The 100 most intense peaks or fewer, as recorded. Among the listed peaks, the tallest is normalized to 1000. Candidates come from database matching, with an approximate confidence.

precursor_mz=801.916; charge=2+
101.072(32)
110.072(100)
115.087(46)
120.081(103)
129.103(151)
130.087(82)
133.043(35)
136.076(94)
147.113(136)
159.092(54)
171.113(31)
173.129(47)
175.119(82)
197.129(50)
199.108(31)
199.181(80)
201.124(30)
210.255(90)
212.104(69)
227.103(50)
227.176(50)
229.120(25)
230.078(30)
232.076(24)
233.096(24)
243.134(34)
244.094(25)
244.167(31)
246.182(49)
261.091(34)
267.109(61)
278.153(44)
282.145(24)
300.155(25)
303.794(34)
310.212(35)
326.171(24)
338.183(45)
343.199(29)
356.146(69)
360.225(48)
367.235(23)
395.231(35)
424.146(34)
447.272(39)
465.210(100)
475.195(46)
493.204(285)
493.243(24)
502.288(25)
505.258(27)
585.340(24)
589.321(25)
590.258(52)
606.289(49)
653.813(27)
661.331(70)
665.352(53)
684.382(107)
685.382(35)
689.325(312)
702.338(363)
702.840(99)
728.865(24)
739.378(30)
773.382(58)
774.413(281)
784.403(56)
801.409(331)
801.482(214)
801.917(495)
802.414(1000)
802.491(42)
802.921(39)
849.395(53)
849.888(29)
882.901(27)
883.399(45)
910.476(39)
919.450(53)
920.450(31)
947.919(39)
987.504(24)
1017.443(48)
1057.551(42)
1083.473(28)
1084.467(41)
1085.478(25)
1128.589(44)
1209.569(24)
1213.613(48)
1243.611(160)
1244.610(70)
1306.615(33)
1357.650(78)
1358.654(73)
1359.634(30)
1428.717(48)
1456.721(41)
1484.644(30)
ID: IIWRDPEFADNVK, very high
Modifications: none | Molecular formula: C74H111N19O21 | Explained intensity: 28% | Backbone bonds with an ion: 8 of 12 | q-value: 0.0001 | Source protein: Sushi, von Willebrand factor type A, EGF and pentraxin domain-containing protein 1-like (LOC116291843, A0A6P8HQJ2) | Position in protein: 661-673 | Measured neutral mass: 1601.817 Da | Termini: one end was not made by the enzyme | Order taken from the database: W3-D5, P6-E7
Annotation: 120.081: Imm-F, 129.103: y1-H2O, 130.087: y1-NH3, 147.113: y1, 159.092: Imm-W, 199.181: a2, 227.176: b2, 246.182: y2, 343.199: y3-NH3, 360.225: y3, 684.382: b5, 685.382: b5 isotope, 728.865: b12^2+, 801.917: parent^2+, 910.476: b7, 919.450: y8, 920.450: y8 isotope, 1017.443: y9-NH3, 1057.551: b8, 1128.589: b9, 1243.611: b10, 1244.610: b10 isotope, 1357.650: b11, 1358.654: b11 isotope, 1359.634: y11-NH3, 1456.721: b12

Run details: Taxonomy: Actinia fragacea. The proteins underwent trypsin digestion. MS2 spectra: HCD, acquired on Q Exactive HF.